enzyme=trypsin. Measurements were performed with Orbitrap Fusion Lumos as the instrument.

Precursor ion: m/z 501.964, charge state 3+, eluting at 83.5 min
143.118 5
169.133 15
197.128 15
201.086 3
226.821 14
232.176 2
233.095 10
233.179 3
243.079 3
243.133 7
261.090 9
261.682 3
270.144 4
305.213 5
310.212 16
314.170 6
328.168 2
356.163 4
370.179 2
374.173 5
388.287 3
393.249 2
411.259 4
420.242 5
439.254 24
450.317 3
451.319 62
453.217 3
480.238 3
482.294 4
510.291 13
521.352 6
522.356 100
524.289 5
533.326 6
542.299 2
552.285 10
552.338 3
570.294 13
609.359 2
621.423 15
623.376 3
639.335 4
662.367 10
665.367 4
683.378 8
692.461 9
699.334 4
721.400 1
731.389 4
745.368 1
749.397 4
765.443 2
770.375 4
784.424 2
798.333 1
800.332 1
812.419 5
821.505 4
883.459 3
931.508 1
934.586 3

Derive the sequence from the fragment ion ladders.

Precursor at m/z 501.964 and 3+, hence neutral mass 1502.870 Da.

y series (read from the C-terminus; start 19.018, water plus a proton):
y1 451.319: +432.301 = K(+304.21)
y2 522.356: +71.037 = A
y3 621.423: +99.067 = V
y4 692.461: +71.038 = A
y5 821.505: +129.044 = E
y6 934.586: +113.081 = L/I
Delta mass, final y ion to intact peptide (MH+): 569.29 = a gap of unknown composition

b series | from N-terminus | start H+ (1.007):
b2 261.090: +260.083 = perhaps E + M (order unknown)
b3 374.173: +113.083 = L/I
b5 570.294: +196.121 = perhaps P + V (order unknown)
b6 683.378: +113.084 = L/I
b7 812.419: +129.041 = E
b8 883.459: +71.040 = A
Mass difference, last b ion to MH+ minus H2O: 602.41 = a gap of unknown composition

Partial sequence: [260.083]L[196.121]LEAVAK(+304.21). Read L as L or I.

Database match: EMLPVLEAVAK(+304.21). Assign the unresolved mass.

Gap 260.083 -> EM (260.083)
Gap 196.121 -> PV (196.121)
Total: 1502.870 Da calculated, 1502.870 Da from the precursor.

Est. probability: 99%
What each peak is: {"451.32": "y1", "522.36": "y2", "261.68": "y2++", "621.42": "y3", "692.46": "y4", "821.51": "y5", "411.26": "y5++", "934.59": "y6", "261.09": "b2", "374.17": "b3", "570.29": "b5", "683.38": "b6", "812.42": "b7", "883.46": "b8", "243.08": "b2-H2O", "356.16": "b3-H2O", "453.22": "b4-H2O", "552.29": "b5-H2O", "665.37": "b6-H2O", "233.10": "a2", "542.30": "a5", "784.42": "a7", "169.13": "PV-CO internal", "197.13": "PV internal", "201.09": "EA internal", "243.13": "LE internal", "310.21": "LPV internal", "314.17": "LEA internal", "439.25": "PVLE internal", "510.29": "PVLEA internal", "609.36": "PVLEAV internal", "305.21": "cleaved tag"}